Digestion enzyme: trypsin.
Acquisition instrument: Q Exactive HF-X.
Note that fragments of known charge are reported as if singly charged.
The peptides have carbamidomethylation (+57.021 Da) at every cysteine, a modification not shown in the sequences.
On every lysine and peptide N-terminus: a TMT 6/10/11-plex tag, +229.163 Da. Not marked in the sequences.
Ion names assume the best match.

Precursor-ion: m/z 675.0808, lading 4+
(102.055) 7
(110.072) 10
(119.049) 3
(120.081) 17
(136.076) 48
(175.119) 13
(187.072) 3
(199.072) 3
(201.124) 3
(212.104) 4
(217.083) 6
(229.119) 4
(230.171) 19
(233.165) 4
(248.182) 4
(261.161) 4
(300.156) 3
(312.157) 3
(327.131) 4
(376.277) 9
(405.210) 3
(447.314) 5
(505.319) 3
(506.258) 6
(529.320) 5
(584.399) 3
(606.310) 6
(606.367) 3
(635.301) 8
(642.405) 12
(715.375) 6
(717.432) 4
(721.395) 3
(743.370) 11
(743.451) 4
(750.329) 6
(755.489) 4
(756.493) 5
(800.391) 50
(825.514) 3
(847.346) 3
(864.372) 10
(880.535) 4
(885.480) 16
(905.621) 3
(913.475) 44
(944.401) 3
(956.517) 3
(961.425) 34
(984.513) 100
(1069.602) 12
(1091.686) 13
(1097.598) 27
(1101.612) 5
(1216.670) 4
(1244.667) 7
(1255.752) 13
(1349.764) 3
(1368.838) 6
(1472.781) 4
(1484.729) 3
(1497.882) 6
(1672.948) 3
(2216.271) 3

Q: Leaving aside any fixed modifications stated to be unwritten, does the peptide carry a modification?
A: No modifications to list.

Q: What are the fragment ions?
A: 175.12: y1 +R; 405.21: y3 +TE; 506.26: y4 +T; 635.30: y5 +E; 750.33: y6 +D; 864.37: y7 +N; 961.43: y8 +P; 606.31: b3 +DNF; 743.37: b4 +H; 800.39: b5 +G; 913.48: b6 +L; 984.51: b7 +A; 1097.60: b8 +I; 1244.67: b9 +F; 1472.78: b11 +LD; 847.35: y7-NH3; 944.40: y8-NH3; 715.38: a4; 885.48: a6; 956.52: a7; 1069.60: a8; 1216.67: a9; 199.07: DT-H2O internal; 201.12: LD-CO internal; 212.10: PN internal; 217.08: DT internal; 229.12: LD internal; 233.17: IF-CO internal; 261.16: IF internal; 327.13: PND internal; 102.06: imm(E); 110.07: imm(H); 120.08: imm(F); 136.08: imm(Y); 230.17: intact tag

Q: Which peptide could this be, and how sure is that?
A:
1. DNFHGLAIFLDTYPNDETTER (prob. 99%)

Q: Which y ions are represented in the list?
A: y1, y3, y4, y5, y6, y7 and y8.

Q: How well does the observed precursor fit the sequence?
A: Calc. m/z 675.0803, error +0.7 ppm.

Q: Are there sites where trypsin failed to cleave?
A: None.

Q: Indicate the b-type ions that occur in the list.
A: b3, b4, b5, b6, b7, b8, b9 and b11.